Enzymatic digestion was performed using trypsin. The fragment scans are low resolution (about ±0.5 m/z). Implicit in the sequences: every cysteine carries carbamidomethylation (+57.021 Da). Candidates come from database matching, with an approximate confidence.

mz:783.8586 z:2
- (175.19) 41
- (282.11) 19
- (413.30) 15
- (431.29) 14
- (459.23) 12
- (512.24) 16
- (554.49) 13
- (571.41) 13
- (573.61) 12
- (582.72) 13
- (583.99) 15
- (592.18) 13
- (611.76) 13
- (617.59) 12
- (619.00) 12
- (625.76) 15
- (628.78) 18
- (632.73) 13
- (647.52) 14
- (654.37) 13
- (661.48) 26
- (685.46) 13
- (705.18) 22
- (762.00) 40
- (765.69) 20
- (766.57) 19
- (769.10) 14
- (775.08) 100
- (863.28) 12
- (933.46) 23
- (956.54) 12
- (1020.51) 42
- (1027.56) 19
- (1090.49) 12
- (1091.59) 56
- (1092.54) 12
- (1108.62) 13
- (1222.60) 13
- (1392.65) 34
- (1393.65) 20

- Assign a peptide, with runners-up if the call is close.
  - TGSGGVASSSESNRDR: high

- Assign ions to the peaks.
  y(1) 175.19
a(6) 431.29
b(6) 459.23
b(7)-H2O 512.24
b(8) 617.59
y(12)²⁺ 632.73
y(5) 647.52
y(13)²⁺ 661.48
y(14)²⁺ 705.18
prec-H2O²⁺ 775.08
y(7) 863.28
y(8)-NH3 933.46
y(9)-NH3 1020.51
y(10)-H2O 1090.49
y(10)-NH3 1091.59
y(10)-NH3 M+1 1092.54
y(10) 1108.62
b(15) 1392.65
b(15) M+1 1393.65

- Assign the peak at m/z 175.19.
  At m/z 175.19 the ion is y(1), which denotes the last residue (R), charge 1+.

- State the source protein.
  Splicing factor 3A subunit 2 (Sf3a2, Q62203), residues 11 to 26.

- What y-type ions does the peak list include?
  y1, y5, y7, y10, y12, y13 and y14.

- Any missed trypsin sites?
  Cleavage was missed after R14, for a total of 1.